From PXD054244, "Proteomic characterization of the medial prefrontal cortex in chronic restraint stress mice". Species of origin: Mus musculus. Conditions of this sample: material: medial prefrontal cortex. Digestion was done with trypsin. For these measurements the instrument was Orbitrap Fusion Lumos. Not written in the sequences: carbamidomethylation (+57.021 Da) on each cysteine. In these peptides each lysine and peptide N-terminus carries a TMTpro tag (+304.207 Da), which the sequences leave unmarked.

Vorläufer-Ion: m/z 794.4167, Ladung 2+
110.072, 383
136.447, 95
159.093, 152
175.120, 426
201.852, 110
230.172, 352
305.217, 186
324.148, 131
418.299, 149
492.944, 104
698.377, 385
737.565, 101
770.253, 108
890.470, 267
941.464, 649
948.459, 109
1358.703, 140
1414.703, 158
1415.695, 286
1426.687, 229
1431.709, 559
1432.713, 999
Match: LNDNEWHTVR [0.90]
Molecular formula: C63[13C]7H107N19[15N]2O21 | Cleavages seen: 4 of 9
Explained peaks: 175.120 (y1 +R); 698.377 (y5); 941.464 (y7 +NE); 418.299 (b1 +L); 890.470 (b5); 110.072 (imm. H); 159.093 (imm. W); 305.217 (intact tag)